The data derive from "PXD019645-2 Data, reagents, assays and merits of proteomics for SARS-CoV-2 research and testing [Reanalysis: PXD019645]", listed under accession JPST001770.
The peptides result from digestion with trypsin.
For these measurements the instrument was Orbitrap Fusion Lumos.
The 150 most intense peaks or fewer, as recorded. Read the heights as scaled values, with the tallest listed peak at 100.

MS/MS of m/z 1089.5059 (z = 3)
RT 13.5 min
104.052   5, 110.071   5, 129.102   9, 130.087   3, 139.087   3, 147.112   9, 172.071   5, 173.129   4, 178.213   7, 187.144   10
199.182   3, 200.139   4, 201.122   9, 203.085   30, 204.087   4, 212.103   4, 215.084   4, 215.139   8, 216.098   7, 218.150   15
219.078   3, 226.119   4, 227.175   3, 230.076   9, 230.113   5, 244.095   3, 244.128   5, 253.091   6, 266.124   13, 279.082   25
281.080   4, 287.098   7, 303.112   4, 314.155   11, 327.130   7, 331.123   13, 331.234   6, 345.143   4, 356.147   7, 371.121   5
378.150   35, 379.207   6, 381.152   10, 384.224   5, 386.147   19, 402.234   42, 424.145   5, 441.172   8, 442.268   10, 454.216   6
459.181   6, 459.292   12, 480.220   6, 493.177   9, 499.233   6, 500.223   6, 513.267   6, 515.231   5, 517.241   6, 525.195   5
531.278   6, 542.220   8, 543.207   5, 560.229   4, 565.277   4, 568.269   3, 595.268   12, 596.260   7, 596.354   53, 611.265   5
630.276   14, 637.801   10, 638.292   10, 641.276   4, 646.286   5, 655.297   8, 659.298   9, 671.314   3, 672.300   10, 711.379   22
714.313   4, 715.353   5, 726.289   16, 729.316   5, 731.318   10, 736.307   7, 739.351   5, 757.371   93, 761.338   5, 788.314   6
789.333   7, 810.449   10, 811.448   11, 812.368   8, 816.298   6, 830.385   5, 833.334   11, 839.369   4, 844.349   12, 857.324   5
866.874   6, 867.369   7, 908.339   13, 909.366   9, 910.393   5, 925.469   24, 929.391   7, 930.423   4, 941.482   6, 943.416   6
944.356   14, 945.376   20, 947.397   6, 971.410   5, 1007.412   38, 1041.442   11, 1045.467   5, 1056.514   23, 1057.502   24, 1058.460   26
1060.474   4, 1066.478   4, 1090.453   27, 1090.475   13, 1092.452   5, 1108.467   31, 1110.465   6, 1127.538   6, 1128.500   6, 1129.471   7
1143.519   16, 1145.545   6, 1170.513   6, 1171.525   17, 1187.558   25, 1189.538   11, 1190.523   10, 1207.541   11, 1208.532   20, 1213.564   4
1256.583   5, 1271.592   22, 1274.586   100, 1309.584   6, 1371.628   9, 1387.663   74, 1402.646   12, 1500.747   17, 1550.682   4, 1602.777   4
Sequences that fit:
* M[+15.9949]MVDKDGDVTVTNDGATILSMMDVDHQIAK (moderate)
* MM[+15.9949]VDKDGDVTVTNDGATILSMMDVDHQIAK (very low)
Localization is not certain.
Neutral mass: 3265.496 Da
Assigned peaks under the best match: 104.052 = immonium M, 110.071 = immonium H, 129.102 = y1-H2O, 130.087 = y1-NH3, 147.112 = y1, 187.144 = int(TI-CO), 199.182 = int(IL-CO), 200.139 = y2-H2O, 201.122 = y2-NH3, 212.103 = int(GAT-H2O), 215.084 = b2-CH4SO, 215.139 = int(TI), 216.098 = int(TN), 218.150 = y2, 219.078 = int(SM), 227.175 = int(IL), 230.076 = int(ND), 230.113 = int(GAT), 244.095 = int(DGA), 244.128 = int(DK), 253.091 = int(DH), 266.124 = int(HQ), 279.082 = b2, 287.098 = int(NDG), 314.155 = b3-CH4SO, 331.123 = int(TND), 331.234 = y3, 345.143 = int(DGAT), 378.150 = b3, 379.207 = int(HQI), 381.152 = int(DHQ), 442.268 = y4-NH3, 459.292 = y4, 480.220 = int(VDHQ), 493.177 = b4, 595.268 = b11-H2O^2, 596.354 = y5, 637.801 = y11^2, 646.286 = b12-NH3^2, 672.300 = b6-CH4SO, 711.379 = y6, 736.307 = b6, 789.333 = b15-NH3^2, 810.449 = y7, 844.349 = b8-CH4SO, 908.339 = b8, 925.469 = y8, 943.416 = b9-CH4SO, 1007.412 = b9, 1056.514 = y9, 1108.467 = b10, 1170.513 = y10-NH3, 1171.525 = b22^2, 1187.558 = y10, 1189.538 = b11-H2O, 1190.523 = b11-NH3, 1207.541 = b11, 1256.583 = y11-H2O, 1274.586 = y11, 1387.663 = y12, 1500.747 = y13